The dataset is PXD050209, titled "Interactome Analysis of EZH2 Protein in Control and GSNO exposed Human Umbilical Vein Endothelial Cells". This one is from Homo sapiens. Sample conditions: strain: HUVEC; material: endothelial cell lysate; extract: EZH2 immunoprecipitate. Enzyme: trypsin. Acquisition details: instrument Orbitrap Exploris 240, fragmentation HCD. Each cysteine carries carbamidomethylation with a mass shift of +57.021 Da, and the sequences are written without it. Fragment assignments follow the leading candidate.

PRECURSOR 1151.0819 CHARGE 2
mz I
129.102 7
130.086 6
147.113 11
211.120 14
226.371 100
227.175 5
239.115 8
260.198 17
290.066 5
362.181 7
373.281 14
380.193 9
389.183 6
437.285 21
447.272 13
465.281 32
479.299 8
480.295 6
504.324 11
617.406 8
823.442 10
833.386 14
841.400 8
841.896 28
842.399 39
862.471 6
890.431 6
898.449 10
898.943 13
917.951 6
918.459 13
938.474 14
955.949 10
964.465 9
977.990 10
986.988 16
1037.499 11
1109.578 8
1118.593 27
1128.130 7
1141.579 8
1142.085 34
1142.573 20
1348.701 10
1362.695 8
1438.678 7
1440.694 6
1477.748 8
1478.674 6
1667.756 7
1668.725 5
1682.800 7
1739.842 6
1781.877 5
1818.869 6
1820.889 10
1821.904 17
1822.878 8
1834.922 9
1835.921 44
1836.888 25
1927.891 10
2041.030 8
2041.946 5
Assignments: 147.11 is y1, 260.20 is y2, 373.28 is y3, 862.47 is y7, 1362.70 is y12, 1477.75 is y13, 1835.92 is y16, 918.46 is y16^2+, 986.99 is y17^2+, 1037.50 is y18^2+, 227.18 is b2, 465.28 is b4, 823.44 is b7, 938.47 is b8, 1438.68 is b13, 1667.76 is b15, 1927.89 is b17, 964.47 is b17^2+, 129.10 is y1-H2O, 130.09 is y1-NH3, 1818.87 is y16-NH3, 447.27 is b4-H2O, 955.95 is b17-NH3^2+, 437.29 is a4, 1118.59 is prec-CH4SO^2+, 1141.58 is prec-H2O^2+, 1142.09 is prec-NH3^2+
Proposed peptide: IITHPNFN(+0.98)GNTLDNDIM(+15.99)LIK at M+1
Confidence: 90%
Other contenders: none
Modifications: deamidation on N8 and oxidation on M17; Molecular formula: C101H162N26O33S; Calculated mass: 2299.1518 Da; Share of listed intensity explained: 44%; Protein: Trypsin (P00761); Location: 78-97; Taxon: Sus scrofa